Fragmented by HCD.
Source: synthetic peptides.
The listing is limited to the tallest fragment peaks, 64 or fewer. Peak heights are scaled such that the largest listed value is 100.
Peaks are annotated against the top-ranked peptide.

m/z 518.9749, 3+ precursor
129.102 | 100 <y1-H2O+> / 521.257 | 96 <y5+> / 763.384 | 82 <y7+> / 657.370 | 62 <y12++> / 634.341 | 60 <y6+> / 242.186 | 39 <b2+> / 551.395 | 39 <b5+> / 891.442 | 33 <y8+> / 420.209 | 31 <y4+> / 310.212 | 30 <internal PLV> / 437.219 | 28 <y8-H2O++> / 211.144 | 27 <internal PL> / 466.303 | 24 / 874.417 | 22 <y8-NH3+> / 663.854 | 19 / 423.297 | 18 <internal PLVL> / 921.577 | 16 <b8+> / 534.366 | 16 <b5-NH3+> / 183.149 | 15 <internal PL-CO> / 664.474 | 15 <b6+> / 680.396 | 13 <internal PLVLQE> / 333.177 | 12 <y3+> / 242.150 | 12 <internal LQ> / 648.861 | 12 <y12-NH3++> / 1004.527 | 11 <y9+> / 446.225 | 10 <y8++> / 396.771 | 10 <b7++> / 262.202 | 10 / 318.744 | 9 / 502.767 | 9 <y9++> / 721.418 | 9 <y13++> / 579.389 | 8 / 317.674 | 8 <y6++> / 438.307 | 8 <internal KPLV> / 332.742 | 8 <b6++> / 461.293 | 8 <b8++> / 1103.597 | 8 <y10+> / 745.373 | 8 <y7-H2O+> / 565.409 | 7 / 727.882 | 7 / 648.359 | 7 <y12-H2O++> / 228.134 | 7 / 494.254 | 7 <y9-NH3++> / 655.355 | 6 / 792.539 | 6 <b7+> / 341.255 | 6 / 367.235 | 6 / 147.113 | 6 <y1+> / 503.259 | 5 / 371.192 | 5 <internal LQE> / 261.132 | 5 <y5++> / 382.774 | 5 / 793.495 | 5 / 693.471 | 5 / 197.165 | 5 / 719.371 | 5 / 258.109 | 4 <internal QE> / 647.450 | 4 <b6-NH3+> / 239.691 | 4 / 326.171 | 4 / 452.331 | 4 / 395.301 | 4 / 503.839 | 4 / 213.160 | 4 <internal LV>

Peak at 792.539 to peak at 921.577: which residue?
The interval measures 129.038 and matches glutamate (E), residue mass 129.043.

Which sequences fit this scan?
LKPLVLQEITSGEK
Probability: 99%

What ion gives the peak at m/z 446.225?
m/z 446.225 is labelled y8++, which refers to the last 8 residues (QEITSGEK), charge 2+.